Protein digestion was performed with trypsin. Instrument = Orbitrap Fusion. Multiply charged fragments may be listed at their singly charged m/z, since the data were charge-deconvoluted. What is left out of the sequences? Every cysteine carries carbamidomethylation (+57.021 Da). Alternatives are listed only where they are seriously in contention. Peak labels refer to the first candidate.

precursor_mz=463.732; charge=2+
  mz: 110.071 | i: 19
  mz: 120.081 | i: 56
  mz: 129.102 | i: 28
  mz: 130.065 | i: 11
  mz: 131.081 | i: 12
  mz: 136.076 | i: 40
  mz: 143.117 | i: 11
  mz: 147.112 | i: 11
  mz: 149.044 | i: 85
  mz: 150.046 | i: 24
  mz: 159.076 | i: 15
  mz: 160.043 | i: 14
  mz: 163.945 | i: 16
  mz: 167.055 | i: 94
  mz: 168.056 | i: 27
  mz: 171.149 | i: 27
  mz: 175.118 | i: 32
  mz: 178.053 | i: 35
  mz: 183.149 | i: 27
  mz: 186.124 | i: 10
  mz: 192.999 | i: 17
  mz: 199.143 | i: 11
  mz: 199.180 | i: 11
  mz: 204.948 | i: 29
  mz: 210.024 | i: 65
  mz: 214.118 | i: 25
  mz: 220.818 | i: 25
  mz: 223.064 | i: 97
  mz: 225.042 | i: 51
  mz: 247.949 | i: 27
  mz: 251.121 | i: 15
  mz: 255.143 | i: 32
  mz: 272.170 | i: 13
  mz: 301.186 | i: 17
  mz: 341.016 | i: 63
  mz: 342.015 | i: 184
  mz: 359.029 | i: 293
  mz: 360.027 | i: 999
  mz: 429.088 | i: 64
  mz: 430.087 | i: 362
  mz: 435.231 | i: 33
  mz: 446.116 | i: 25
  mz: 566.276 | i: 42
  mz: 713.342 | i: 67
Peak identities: 175.118 is y1, 272.170 is y2, 435.231 is y3, 566.276 is y4, 713.342 is y5, 214.118 is b3, 255.143 is y2-17, 186.124 is a3, 120.081 is F immonium, 136.076 is Y immonium
Interpretation: GGVFMYPR [0.90]
Mods: none; Chemical formula: C43H63N11O10S; Monoisotopic mass: 925.4480 Da; Intensity explained: 11%; Precursor neutral mass: 925.449 Da; Residues whose order the peaks leave open: G1-V3